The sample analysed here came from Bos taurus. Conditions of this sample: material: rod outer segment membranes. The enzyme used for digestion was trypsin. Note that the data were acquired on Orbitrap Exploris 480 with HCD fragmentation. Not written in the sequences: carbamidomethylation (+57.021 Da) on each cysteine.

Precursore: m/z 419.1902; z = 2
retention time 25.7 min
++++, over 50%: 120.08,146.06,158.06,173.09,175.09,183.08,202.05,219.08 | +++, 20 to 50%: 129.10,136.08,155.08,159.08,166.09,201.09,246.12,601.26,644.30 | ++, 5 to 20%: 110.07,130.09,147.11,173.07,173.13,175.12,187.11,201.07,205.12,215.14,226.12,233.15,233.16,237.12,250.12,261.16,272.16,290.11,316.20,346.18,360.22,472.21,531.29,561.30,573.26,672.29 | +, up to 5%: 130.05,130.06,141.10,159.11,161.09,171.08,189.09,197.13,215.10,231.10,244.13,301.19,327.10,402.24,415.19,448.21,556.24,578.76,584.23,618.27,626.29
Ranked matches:
- REEGEAF (low)
Measured neutral mass: 836.366 Da
Peak assignments:
m/z 120.08: F immonium
m/z 166.09: y1
m/z 237.12: y2
m/z 415.19: b3
m/z 472.21: b4
m/z 573.26: a5
m/z 584.23: b5-NH3
m/z 601.26: b5
m/z 644.30: a6
m/z 672.29: b6